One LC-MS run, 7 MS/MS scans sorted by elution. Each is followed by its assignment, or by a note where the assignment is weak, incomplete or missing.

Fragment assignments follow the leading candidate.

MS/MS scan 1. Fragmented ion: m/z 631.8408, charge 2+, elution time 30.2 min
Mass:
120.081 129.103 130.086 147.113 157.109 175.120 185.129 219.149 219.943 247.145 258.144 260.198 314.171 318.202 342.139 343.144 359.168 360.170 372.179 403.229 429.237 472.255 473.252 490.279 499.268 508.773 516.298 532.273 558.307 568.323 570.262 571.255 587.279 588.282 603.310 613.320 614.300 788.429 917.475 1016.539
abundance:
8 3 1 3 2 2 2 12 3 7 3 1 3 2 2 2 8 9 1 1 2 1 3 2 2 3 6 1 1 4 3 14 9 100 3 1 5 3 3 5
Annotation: 147.113 -> y1 +K; 403.229 -> y3 +QQ; 532.273 -> y4 +E; 603.310 -> y5 +A; 788.429 -> y6 +K(cam); 917.475 -> y7 +E; 1016.539 -> y8 +V; 508.773 -> y8²⁺; 558.307 -> y9²⁺ +V; 247.145 -> b2 +FV; 129.103 -> y1-H2O; 130.086 -> y1-NH3; 258.144 -> y2-NH3; 219.149 -> a2; 120.081 -> immonium F
Likeliest peptide: FVVEK(cam)AEQQK
Match probability: 0.75

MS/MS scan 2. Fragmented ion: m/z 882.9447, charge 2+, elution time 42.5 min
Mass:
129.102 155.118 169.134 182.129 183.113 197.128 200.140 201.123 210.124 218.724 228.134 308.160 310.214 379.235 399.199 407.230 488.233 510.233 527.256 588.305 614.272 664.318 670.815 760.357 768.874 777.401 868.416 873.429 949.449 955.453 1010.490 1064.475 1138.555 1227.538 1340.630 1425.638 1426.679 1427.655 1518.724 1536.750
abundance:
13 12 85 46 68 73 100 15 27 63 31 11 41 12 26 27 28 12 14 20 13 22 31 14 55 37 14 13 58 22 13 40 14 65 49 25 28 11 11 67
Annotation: 399.199 -> y3 +HDK; 527.256 -> y4 +Q; 664.318 -> y5 +H; 777.401 -> y6 +L; 949.449 -> y8 +GD; 1064.475 -> y9 +D; 1227.538 -> y10 +Y; 614.272 -> y10²⁺; 1340.630 -> y11 +L; 670.815 -> y11²⁺; 1536.750 -> y13 +PV; 768.874 -> y13²⁺; 228.134 -> b2 +QV; 129.102 -> y1-H2O; 510.233 -> y4-NH3; 1518.724 -> y13-H2O; 760.357 -> y13-NH3²⁺; 210.124 -> b2-H2O; 308.160 -> b3-NH3; 407.230 -> b4-NH3; 200.140 -> a2; 873.429 -> precursor-H2O²⁺; 169.134 -> internal VP-CO; 197.128 -> internal VP; 310.214 -> internal PVL; 588.305 -> internal PVLYD
Likeliest peptide: QVPVLYDGDLHQHDK at M+1
Match probability: 0.99

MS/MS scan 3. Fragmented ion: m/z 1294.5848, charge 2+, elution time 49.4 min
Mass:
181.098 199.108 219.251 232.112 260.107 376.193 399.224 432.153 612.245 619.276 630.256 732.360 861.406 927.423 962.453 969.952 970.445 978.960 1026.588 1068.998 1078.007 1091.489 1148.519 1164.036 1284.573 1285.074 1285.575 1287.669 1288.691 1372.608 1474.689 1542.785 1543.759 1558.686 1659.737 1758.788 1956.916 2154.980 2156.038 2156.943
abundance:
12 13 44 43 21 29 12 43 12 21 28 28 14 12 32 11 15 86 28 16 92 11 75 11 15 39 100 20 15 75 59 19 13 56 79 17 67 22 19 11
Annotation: 376.193 -> y3 +SNR; 619.276 -> y5 +NE; 732.360 -> y6 +L; 861.406 -> y7 +E; 962.453 -> y8 +T; 1091.489 -> y9 +E; 1148.519 -> y10 +G; 1285.575 -> y11 +H; 1372.608 -> y12 +S; 1558.686 -> y13 +W; 1659.737 -> y14 +T; 1758.788 -> y15 +V; 1956.916 -> y17 +PT; 978.960 -> y17²⁺; 2154.980 -> y19 +PT; 1078.007 -> y19²⁺; 1164.036 -> y21²⁺ +GD; 260.107 -> b2 +C(cam)V; 432.153 -> b4 +GD; 630.256 -> b6 +PT; 927.423 -> b9 +PTV; 969.952 -> y17-H2O²⁺; 970.445 -> y17-NH3²⁺; 1068.998 -> y19-H2O²⁺; 612.245 -> b6-H2O; 232.112 -> a2; 1284.573 -> precursor-H2O²⁺; 1285.074 -> precursor-NH3²⁺; 181.098 -> internal PT-H2O; 199.108 -> internal PT; 399.224 -> internal TPTV
Likeliest peptide: C(cam)VGDPTPTVTWSHGETELNESNR at M+2
Match probability: 0.99

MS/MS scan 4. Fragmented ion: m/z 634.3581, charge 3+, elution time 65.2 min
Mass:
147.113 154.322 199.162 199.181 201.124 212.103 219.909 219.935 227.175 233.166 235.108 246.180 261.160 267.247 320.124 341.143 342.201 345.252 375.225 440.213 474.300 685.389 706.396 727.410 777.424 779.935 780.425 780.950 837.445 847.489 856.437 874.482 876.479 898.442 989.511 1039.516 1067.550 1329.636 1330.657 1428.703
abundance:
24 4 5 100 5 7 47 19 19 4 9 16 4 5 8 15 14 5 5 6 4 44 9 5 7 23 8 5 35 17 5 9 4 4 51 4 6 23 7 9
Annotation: 147.113 -> y1 +K; 246.180 -> y2 +V; 345.252 -> y3 +V; 685.389 -> y6 +PNE; 706.396 -> y13²⁺; 779.935 -> y14²⁺ +F; 837.445 -> y15²⁺ +D; 227.175 -> b2 +LI; 342.201 -> b3 +D; 199.181 -> a2; 212.103 -> internal PN; 320.124 -> internal DFG; 341.143 -> internal PNE; 440.213 -> internal LDPN
Likeliest peptide: LIDFGLATRLDPNEVVK at M+1
Match probability: 0.99

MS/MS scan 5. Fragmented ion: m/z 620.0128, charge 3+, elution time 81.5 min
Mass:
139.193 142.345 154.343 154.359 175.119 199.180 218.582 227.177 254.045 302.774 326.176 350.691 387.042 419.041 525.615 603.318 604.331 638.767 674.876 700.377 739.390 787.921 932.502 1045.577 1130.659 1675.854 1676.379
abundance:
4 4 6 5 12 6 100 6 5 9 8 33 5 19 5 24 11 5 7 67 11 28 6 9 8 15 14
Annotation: 175.119 -> y1 +R; 603.318 -> y7; 700.377 -> y8 +P; 350.691 -> y8²⁺; 739.390 -> y15²⁺; 787.921 -> y16²⁺ +P; 525.615 -> y16³⁺; 932.502 -> b9; 1045.577 -> b10 +L; 199.180 -> internal LL-CO; 227.177 -> internal LL
Likeliest peptide: LGLPEVMLGLLPGGGGTVR, carrying a sodium ion in place of a proton (+21.982 Da) at an undetermined site
Match probability: 0.40

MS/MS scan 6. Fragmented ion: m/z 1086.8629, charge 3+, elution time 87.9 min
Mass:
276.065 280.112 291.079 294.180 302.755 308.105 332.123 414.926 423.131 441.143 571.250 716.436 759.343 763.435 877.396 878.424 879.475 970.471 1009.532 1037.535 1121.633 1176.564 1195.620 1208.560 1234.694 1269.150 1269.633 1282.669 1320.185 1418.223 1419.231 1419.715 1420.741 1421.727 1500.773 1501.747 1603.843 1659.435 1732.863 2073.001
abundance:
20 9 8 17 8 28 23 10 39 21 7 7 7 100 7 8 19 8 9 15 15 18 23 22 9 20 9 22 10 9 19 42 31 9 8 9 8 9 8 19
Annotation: 294.180 -> y2 +FK; 763.435 -> y7; 1195.620 -> y11; 1282.669 -> y12 +S; 1419.715 -> y13 +H; 1603.843 -> y15 +AI; 1732.863 -> y16 +E; 1037.535 -> y19²⁺ +DLI; 1418.223 -> y26²⁺; 308.105 -> b2 +FC(cam); 423.131 -> b3 +D; 280.112 -> a2; 276.065 -> internal C(cam)D
Likeliest peptide: FC(cam)DPTTGEYLDLIEAIHSGFIDPATTVFK at M+1
Match probability: 0.90

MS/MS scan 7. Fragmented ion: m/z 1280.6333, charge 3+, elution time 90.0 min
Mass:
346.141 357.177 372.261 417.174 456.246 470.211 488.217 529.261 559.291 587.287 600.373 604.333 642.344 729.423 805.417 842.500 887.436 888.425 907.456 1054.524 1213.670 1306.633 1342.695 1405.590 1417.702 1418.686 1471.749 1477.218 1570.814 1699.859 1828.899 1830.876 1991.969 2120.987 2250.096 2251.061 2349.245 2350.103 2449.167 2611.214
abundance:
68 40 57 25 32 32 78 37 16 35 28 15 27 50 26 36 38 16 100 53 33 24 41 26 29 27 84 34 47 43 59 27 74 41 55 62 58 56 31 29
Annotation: 372.261 -> y3 +KPK; 600.373 -> y5 +EV; 729.423 -> y6 +E; 842.500 -> y7 +I; 1213.670 -> y10 +EEI; 1342.695 -> y11 +E; 1471.749 -> y12 +E; 1570.814 -> y13 +V; 1699.859 -> y14 +E; 1828.899 -> y15 +E; 1991.969 -> y16 +Y; 2120.987 -> y17 +E; 2611.214 -> y21; 488.217 -> b5; 587.287 -> b6 +V; 887.436 -> b9 +SNV; 470.211 -> b5-H2O; 1830.876 -> b17-NH3; 2251.061 -> b20-H2O; 2350.103 -> b21-H2O; 559.291 -> a6; 346.141 -> internal VMD
Likeliest peptide: AAVMDVSNVEVIYVVEEYEEVEEEEIIEEVKPK at M+1
Match probability: 0.95

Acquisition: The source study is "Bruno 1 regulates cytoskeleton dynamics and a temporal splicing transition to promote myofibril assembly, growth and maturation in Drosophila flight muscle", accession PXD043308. The specimen is from Drosophila melanogaster. Recorded for this sample: material: flight muscle. Proteins were subjected to digestion with trypsin. Instrument = Q Exactive HF; fragmentation = HCD.